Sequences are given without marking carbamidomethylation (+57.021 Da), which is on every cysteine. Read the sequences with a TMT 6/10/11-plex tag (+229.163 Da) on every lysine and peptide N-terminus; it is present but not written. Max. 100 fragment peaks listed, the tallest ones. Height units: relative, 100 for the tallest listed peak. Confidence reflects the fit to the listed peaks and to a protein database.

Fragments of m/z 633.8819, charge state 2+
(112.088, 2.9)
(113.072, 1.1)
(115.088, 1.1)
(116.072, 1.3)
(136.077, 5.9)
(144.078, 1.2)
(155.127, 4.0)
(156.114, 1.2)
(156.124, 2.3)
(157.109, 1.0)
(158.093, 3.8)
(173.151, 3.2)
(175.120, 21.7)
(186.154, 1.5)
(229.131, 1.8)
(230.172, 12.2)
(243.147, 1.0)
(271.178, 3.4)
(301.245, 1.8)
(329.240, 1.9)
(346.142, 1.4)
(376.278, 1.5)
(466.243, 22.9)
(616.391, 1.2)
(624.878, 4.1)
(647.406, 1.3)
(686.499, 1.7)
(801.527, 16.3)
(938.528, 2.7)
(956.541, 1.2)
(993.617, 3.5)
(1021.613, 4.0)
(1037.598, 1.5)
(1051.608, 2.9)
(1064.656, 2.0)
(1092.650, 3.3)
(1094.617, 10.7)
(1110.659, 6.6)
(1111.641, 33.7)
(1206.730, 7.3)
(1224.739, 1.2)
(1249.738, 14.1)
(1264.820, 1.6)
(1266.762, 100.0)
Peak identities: 112.09: Imm-R-NH3, 136.08: Imm-Y, 157.11: y1-H2O, 158.09: y1-NH3, 175.12: y1, 229.13: y2-NH3, 230.17: whole tag, 301.25: a1, 329.24: b1, 466.24: y4, 624.88: parent-H2O++, 686.50: b2, 801.53: b3, 938.53: y6, 993.62: a5, 1021.61: b5, 1064.66: a6, 1092.65: b6, 1266.76: parent
Match: VKDGYAR
ID confidence: 0.95
Modified residues: only the fixed ones
Formula: C51[13C]8H97N13[15N]2O15
Mass error: -0.4 ppm
Cleavages seen: 5 of 6
Taxon: Cupriavidus necator
Observed mass: 1265.749 Da

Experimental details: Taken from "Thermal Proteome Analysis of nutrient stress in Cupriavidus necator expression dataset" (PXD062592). Taxon: Cupriavidus necator H16. Conditions of this sample: strain: H16; material: cells. For digestion, trypsin was used. Data were collected on Q Exactive. The software merged each recognised isotope cluster into one peak at charge 1.